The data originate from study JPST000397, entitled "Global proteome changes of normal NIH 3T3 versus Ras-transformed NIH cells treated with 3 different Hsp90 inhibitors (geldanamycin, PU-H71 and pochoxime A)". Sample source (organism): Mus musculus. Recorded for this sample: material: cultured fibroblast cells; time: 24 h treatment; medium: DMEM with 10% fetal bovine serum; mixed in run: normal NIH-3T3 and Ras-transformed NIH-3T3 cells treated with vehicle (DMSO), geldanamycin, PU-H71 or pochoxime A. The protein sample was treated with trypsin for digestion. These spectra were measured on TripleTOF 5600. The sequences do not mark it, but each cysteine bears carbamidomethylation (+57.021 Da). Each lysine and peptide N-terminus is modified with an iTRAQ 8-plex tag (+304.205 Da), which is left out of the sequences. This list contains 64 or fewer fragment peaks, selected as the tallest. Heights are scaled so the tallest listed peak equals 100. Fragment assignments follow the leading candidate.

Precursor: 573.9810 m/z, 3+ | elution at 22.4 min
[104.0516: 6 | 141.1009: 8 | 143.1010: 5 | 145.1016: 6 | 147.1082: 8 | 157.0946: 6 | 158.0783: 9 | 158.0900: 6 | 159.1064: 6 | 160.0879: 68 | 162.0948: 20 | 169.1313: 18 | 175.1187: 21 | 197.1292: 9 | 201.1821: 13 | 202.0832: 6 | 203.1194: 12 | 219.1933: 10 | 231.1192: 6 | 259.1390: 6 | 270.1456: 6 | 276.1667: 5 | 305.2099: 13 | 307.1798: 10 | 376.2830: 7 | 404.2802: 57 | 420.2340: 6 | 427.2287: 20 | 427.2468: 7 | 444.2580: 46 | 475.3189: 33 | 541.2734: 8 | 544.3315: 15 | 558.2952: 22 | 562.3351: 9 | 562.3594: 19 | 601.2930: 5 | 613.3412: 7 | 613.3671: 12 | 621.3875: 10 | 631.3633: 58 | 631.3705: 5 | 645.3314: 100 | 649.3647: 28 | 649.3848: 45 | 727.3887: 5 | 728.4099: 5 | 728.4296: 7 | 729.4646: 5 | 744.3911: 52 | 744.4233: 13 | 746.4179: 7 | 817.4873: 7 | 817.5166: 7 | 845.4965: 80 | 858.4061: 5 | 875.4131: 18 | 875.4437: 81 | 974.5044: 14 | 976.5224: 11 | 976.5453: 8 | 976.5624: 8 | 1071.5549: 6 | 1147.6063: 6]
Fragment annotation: 175.1187 (y1), 276.1667 (y2), 444.2580 (y4), 558.2952 (y5), 645.3314 (y6), 744.3911 (y7), 875.4437 (y8), 974.5044 (y9), 1071.5549 (y10), 404.2802 (b1), 475.3189 (b2), 562.3594 (b3), 649.3848 (b4), 845.4965 (b6), 976.5453 (b7), 158.0900 (y1-NH3), 259.1390 (y2-NH3), 427.2287 (y4-NH3), 541.2734 (y5-NH3), 858.4061 (y8-NH3), 544.3315 (b3-H2O), 631.3705 (b4-H2O), 728.4296 (b5-H2O), 376.2830 (a1), 621.3875 (a4), 197.1292 (int. PV), 202.0832 (int. SN), 270.1456 (int. PAT), 104.0516 (immonium M), 305.2099 (intact tag)
Suggested sequence: VASSPVMVSNPATR
Confidence: almost certain, 99%
Also possible: none
Modified residues: only the fixed ones
Formula: C66[13C]7H126N21[15N]O23S
Cleavages seen: 12 of 13
Order not shown by the fragments: P11-A12